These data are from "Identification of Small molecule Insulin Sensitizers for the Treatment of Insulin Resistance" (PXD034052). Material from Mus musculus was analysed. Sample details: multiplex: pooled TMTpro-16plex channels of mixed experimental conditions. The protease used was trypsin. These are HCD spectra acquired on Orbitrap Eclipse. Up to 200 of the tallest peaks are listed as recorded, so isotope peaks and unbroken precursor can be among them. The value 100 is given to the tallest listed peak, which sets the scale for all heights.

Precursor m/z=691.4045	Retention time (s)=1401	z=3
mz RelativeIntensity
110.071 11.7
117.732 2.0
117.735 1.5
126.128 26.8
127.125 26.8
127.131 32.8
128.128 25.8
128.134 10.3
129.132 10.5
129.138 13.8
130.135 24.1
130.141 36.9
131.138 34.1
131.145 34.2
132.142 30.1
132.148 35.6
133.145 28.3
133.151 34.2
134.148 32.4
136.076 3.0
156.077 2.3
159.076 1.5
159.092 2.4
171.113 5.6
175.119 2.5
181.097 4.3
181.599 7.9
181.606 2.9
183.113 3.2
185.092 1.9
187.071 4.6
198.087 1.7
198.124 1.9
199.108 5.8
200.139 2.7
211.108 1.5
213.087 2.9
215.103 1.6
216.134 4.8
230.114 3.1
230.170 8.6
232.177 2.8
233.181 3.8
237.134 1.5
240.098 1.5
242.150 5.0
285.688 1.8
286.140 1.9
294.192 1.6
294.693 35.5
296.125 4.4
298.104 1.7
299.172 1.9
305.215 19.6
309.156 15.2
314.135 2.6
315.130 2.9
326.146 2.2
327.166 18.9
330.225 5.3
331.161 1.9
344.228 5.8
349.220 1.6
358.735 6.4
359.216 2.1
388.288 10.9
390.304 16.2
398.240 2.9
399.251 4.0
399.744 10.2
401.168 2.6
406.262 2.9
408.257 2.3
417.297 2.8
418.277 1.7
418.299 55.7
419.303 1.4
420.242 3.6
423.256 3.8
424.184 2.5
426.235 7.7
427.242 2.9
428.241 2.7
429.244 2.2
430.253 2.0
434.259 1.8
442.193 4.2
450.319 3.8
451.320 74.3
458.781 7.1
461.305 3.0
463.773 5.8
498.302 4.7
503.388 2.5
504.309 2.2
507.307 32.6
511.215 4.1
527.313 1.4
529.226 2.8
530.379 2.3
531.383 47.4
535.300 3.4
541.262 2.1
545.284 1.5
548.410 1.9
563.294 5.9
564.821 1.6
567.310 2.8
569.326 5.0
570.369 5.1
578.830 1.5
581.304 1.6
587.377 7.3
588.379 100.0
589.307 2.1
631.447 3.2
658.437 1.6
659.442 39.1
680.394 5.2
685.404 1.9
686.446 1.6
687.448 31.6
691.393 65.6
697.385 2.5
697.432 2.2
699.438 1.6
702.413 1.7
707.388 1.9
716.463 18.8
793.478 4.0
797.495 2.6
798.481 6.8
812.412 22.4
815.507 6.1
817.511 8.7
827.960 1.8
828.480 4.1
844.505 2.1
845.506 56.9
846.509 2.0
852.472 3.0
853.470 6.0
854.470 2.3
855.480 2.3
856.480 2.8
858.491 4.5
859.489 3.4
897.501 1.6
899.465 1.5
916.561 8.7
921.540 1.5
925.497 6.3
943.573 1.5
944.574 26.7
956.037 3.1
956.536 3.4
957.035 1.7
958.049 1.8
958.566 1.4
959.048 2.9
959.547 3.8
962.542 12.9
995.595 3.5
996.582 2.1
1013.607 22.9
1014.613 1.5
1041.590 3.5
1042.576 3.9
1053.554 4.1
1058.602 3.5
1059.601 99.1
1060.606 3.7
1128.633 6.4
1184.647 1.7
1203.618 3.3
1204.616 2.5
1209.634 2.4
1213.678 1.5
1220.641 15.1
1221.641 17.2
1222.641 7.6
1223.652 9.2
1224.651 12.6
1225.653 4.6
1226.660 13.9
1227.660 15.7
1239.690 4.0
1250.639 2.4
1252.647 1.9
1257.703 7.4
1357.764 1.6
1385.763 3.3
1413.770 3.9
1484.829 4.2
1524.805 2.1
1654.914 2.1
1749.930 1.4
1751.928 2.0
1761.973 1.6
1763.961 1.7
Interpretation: [TMTpro]-IIQGEVDPTQVHK[TMTpro]
Estimated confidence: secure
Modifications: a TMTpro tag on the N-terminus and a TMTpro tag on K13
Precursor mass error: -0.3 ppm
Bond coverage: 12 of 12
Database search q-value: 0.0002
Specificity: one end was not made by the enzyme
Annotated peaks:
451.32	y1
588.38	y2
294.69	y2^2+
687.45	y3
344.23	y3^2+
815.51	y4
408.26	y4^2+
916.56	y5
458.78	y5^2+
1013.61	y6
507.31	y6^2+
1128.63	y7
564.82	y7^2+
1413.77	y10
707.39	y10^2+
1654.91	y12
827.96	y12^2+
418.30	b1
531.38	b2
659.44	b3
716.46	b4
845.51	b5
944.57	b6
1059.60	b7
1257.70	b9
1385.76	b10
1484.83	b11
570.37	y2-H2O
797.50	y4-H2O
798.48	y4-NH3
399.74	y4-NH3^2+
995.60	y6-H2O
996.58	y6-NH3
498.30	y6-H2O^2+
1524.81	y11-NH3
699.44	b4-NH3
828.48	b5-NH3
1041.59	b7-H2O
1042.58	b7-NH3
1239.69	b9-H2O
390.30	a1
503.39	a2
631.45	a3
817.51	a5
1357.76	a10
685.40	p-H2O^3+
159.08	int GE-CO
171.11	int PT-CO
181.10	int PT-H2O
185.09	int DP-CO
187.07	int GE
199.11	int PT
213.09	int DP
215.10	int VD
230.11	int TQ
237.13	int VH
242.15	int IQ
286.14	int GEV
296.13	int DPT-H2O
299.17	int IQG
309.16	int PTQ-H2O
314.14	int DPT
315.13	int QGE
327.17	int PTQ
401.17	int GEVD
426.24	int PTQV
442.19	int DPTQ
563.29	int PTQVH
110.07	Imm-H
305.22	whole tag
126.13	reporter
127.13	reporter
127.13	reporter
128.13	reporter
128.13	reporter
129.13	reporter
129.14	reporter
130.14	reporter
130.14	reporter
131.14	reporter
131.15	reporter
132.14	reporter
132.15	reporter
133.15	reporter
133.15	reporter
134.15	reporter
419.30	b1 iso1
427.24	int PTQV iso1
846.51	b5 iso1
1014.61	y6 iso1
1060.61	b7 iso1